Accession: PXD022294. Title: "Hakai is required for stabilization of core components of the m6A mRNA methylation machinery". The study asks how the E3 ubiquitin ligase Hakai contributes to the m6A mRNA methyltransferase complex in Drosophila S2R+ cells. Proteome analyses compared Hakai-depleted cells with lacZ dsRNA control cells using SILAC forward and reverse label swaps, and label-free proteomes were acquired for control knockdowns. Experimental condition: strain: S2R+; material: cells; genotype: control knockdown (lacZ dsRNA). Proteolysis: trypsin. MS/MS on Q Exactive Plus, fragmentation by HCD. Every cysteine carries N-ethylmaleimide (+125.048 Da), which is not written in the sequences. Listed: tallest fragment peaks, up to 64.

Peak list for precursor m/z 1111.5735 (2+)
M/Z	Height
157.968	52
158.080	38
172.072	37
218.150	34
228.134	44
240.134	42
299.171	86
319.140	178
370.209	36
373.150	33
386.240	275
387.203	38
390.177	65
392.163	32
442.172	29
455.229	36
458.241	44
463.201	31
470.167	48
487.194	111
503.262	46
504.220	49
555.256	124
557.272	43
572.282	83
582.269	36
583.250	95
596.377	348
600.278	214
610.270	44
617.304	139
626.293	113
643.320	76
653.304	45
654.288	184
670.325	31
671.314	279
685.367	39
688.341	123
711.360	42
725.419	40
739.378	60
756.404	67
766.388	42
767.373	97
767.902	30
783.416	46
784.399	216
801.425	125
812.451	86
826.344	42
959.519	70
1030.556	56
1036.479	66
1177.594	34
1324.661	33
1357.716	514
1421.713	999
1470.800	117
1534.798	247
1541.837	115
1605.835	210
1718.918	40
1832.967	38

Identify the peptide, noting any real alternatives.
NGFANLALPFM(ox)AFSEPLPAAK
Estimated probability: 99%

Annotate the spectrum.
172.07,b2
218.15,y2
228.13,int. NL
240.13,int. PAA
299.17,int. ANL
319.14,b3
370.21,int. ANLA
373.15,b4-NH3
386.24,y4
390.18,b4
392.16,int. PFM(ox)
463.20,int. PFM(ox)A
487.19,b5-NH3
504.22,b5
596.38,y6
600.28,b6-NH3
610.27,int. PFM(ox)AF
617.30,b6
670.33,b7-H2O
671.31,b7-NH3
688.34,b7
711.36,y13++
725.42,y7
767.90,y14++
783.42,b8-H2O
784.40,b8-NH3
801.43,b8
812.45,y8
959.52,y9
1030.56,y10
1177.59,y11
1324.66,y12
1357.72,y13-CH4SO
1421.71,y13
1470.80,y14-CH4SO
1534.80,y14
1541.84,y15-CH4SO
1605.84,y15
1718.92,y16
1832.97,y17

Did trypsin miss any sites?
There are none.

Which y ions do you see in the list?
y2, y4, y6, y7, y8, y9, y10, y11, y12, y13, y14, y15, y16 and y17.

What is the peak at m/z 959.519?
The signal at m/z 959.519 corresponds to y9, namely the last 9 residues (FSEPLPAAK), charge 1+.